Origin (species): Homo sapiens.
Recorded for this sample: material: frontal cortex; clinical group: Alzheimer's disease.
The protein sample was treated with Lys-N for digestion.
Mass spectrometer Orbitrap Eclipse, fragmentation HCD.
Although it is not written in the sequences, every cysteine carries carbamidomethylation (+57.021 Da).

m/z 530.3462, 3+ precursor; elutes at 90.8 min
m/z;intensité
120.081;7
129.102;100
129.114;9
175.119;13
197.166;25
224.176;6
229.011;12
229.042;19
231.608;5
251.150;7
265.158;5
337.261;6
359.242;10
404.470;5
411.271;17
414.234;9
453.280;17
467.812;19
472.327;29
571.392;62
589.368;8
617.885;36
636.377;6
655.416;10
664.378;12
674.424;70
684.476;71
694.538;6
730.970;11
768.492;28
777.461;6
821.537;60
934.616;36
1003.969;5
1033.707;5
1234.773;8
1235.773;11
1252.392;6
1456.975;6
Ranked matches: {"KILGGSVLHLVLALR": 0.99}
Modifications: none
Error: -1.3 ppm
Bond coverage: 12 of 14
From protein: Ubiquitin-like protein NEDD8 (NEDD8, Q15843)
Residues: 60-74
Precursor neutral mass: 1588.017 Da
Peptide ends: one end was not made by the enzyme
Peak annotations: [(175.119, "y1 +R"), (359.242, "y3 +AL"), (472.327, "y4 +L"), (571.392, "y5 +V"), (684.476, "y6 +L"), (821.537, "y7 +H"), (411.271, "y7++"), (934.616, "y8 +L"), (467.812, "y8++"), (1033.707, "y9 +V"), (589.368, "y11++ +GS"), (1234.773, "y12 +G"), (617.885, "y12++"), (674.424, "y13++ +L"), (730.970, "y14++ +I"), (655.416, "b7"), (768.492, "b8 +L"), (453.280, "b9++ +H"), (224.176, "b2-H2O"), (337.261, "b3-H2O"), (251.150, "internal LH"), (129.114, "imm. R"), (1235.773, "y12 isotope")]